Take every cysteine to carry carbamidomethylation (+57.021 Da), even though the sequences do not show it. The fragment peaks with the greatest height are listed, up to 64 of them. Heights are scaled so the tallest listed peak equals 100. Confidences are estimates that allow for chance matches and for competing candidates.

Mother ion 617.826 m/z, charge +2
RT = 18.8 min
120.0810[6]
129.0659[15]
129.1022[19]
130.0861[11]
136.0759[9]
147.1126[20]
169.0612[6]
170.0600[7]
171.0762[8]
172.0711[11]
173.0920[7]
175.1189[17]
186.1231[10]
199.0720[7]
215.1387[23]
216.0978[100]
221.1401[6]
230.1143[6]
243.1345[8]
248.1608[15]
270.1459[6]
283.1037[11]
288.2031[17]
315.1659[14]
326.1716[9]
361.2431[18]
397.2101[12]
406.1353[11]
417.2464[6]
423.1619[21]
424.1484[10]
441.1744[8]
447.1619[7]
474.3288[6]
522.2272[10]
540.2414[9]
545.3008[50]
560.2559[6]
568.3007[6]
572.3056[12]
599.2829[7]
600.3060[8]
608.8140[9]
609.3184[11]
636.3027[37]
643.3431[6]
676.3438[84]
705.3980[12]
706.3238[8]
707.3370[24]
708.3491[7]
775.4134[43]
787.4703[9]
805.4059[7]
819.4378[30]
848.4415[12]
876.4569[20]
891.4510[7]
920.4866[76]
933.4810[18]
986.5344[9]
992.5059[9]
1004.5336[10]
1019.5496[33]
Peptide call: TNVTNCAILTK
Probability: 99%
PTMs: only the fixed ones
Calculated mass: 1233.6387 Da
Explained intensity: 36%
Backbone bonds with an ion: 8 of 10
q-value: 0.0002
From protein: Dehydrogenase/reductase 9 (DHRS9, A0A2U9AVC4)
Residues: 211-221
Species: Scophthalmus maximus
Neutral mass: 1233.637 Da
What each peak is:
129.10: y1-18
130.09: y1-17
147.11: y1
199.07: b2-17
216.10: b2
248.16: y2
315.17: b3
361.24: y3
447.16: int(TNCA)
474.33: y4
609.32: precursor-17^2+
705.40: y6
819.44: y7
920.49: y8
1019.55: y9

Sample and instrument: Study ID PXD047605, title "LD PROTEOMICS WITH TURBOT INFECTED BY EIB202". The sample is from Scophthalmus maximus. Experimental condition: material: liver lipid droplets; time: 48 hours post-injection; treatment: PBS injection (control). Protease: trypsin. Instrument: Q Exactive HF, HCD.